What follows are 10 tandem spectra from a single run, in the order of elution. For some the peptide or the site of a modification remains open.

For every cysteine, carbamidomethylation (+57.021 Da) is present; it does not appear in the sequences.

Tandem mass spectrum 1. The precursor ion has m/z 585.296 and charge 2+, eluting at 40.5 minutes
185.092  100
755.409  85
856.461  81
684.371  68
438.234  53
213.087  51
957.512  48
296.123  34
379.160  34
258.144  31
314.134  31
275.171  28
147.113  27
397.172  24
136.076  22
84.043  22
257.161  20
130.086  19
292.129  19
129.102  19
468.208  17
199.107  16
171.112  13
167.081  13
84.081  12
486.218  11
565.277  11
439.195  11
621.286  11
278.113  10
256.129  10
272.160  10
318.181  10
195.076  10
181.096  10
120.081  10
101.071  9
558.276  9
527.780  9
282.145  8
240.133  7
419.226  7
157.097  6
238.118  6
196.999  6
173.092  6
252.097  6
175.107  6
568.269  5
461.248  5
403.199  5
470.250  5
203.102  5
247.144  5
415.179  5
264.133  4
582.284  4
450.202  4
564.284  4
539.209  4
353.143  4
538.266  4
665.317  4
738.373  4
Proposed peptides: not identified

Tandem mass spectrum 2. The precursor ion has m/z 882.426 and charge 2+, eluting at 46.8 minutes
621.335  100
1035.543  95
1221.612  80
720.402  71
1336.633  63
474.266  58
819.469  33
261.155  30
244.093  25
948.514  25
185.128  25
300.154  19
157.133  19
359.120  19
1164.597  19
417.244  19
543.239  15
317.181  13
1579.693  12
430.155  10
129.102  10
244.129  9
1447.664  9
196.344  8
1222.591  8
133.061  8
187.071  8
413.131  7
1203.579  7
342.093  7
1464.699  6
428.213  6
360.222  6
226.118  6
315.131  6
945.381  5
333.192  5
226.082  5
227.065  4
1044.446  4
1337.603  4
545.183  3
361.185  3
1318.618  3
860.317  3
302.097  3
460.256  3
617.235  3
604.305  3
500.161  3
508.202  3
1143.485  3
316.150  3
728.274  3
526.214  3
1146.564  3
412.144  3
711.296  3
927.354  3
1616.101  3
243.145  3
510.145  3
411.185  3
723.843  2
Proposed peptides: unassigned

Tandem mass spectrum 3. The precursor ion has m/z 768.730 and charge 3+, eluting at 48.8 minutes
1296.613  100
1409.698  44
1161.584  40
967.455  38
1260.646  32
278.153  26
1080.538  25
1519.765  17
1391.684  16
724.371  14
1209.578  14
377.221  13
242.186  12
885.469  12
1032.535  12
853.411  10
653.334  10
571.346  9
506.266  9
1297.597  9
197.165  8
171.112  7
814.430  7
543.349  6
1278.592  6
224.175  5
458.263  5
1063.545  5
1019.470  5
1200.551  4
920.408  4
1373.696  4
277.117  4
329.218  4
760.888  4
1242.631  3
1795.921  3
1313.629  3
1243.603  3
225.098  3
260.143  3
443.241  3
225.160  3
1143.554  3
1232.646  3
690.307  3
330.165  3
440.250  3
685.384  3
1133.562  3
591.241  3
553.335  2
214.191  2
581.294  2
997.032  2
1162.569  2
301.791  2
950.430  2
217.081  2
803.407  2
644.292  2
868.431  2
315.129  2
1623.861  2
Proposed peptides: no confident match

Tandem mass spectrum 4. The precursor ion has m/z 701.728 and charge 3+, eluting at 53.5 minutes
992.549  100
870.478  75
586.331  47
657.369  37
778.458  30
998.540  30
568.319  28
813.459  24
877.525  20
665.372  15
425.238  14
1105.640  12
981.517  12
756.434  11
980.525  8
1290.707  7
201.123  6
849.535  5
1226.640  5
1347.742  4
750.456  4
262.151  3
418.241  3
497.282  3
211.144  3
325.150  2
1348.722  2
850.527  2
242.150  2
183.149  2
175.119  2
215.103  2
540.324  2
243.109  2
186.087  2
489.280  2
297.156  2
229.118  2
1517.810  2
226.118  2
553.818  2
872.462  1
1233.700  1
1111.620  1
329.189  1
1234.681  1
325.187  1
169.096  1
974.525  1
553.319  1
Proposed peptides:
1) RPSVGAPLVDIQGGVAPAGVSR (confidence 0.90)
PTMs: none
Molecular formula: C91H155N29O28
Explained intensity: 97%
Backbone bonds with an ion: 16 of 21
Matched peaks: y1 = 175.12, y2 = 262.15, y4 = 418.24, y5 = 489.28, y6 = 586.33, y7 = 657.37, y7++ = 329.19, y8 = 756.43, y9 = 813.46, y10 = 870.48, y11 = 998.54, y12 = 1111.62, y13 = 1226.64, b5 = 497.28, b6 = 568.32, b7 = 665.37, b8 = 778.46, b9 = 877.53, b10 = 992.55, b11 = 1105.64, b11++ = 553.32, b12 = 1233.70, b13 = 1290.71, b14 = 1347.74, y11-H2O = 980.53, y11-NH3 = 981.52, a6 = 540.32, a9 = 849.54, int AP = 169.10, int PL-CO = 183.15, int QG = 186.09, int DI-CO = 201.12, int PL = 211.14, int VD = 215.10, int GAP = 226.12, int DI = 229.12, int IQ = 242.15, int QGG = 243.11, int APAG = 297.16, int VGAP = 325.19, int PLVD = 425.24

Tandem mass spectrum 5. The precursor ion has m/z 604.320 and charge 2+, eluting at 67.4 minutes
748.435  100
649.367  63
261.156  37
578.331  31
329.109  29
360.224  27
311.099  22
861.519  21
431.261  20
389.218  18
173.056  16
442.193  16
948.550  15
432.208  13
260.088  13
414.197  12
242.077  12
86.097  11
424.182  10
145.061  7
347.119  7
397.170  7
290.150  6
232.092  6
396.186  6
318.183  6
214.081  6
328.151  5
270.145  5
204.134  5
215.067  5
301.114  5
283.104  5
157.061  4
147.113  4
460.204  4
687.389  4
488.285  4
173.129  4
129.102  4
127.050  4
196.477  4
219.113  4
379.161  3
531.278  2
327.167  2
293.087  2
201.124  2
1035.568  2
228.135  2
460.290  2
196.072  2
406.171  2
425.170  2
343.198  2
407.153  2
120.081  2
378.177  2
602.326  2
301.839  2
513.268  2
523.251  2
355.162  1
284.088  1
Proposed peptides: no confident match

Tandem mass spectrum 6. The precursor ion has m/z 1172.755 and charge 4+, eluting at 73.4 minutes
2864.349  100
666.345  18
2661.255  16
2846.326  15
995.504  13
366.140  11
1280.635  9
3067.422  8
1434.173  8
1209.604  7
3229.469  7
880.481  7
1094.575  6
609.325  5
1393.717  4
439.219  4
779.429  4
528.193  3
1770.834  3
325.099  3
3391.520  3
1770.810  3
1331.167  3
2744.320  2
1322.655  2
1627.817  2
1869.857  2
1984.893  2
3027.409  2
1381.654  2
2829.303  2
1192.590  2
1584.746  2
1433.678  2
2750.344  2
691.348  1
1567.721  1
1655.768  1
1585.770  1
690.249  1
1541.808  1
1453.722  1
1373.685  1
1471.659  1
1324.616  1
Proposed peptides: unidentified

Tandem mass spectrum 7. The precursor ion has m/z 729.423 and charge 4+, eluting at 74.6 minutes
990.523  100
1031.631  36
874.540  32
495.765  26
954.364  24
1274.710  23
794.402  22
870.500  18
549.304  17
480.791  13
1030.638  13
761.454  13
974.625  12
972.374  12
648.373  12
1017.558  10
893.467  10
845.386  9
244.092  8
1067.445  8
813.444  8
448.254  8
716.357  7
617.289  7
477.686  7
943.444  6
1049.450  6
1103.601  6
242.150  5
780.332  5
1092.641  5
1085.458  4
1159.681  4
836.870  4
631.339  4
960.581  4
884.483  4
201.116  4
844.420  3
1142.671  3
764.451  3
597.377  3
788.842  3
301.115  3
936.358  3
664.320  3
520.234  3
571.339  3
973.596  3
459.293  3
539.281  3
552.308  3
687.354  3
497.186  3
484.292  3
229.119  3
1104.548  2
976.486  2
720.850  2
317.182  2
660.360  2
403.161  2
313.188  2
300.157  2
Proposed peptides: no confident match
Some peaks fit a peptide that may have been co-isolated: M[+15.9949]YWGTSETLLPVYQEVQK [z=3] - b3 = 497.19, y5 = 631.34, y6 = 794.40, y7 = 893.47, b8 = 972.37, y8 = 990.52, b9 = 1085.46

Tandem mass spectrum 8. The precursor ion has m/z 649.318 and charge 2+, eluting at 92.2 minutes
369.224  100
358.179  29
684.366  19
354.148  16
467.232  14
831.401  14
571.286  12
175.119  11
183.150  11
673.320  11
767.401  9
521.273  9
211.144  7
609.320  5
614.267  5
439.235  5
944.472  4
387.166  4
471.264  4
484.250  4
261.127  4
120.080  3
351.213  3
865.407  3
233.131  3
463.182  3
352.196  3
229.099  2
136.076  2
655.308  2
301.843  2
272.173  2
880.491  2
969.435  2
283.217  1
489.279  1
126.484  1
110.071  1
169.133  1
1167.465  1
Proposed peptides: unassigned

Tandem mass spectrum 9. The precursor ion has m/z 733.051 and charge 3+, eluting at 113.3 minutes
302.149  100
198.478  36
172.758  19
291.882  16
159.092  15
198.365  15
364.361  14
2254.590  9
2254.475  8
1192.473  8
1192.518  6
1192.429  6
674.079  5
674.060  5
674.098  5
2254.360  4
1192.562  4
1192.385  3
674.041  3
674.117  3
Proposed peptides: unknown

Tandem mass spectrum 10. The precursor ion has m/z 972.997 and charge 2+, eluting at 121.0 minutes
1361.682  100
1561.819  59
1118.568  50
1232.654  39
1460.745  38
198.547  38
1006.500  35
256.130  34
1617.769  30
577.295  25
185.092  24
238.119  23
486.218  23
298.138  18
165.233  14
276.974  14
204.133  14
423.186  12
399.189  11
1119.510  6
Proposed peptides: no reliable match

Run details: Derived from Sordaria macrospora. Conditions of this sample: strain: R19027 (wild type); genotype: wild type; genome: PRJNA391581; material: mycelium; time: 7 days; medium: BMM liquid medium; method: trypsin digestion, pH 8. The digesting enzyme was trypsin.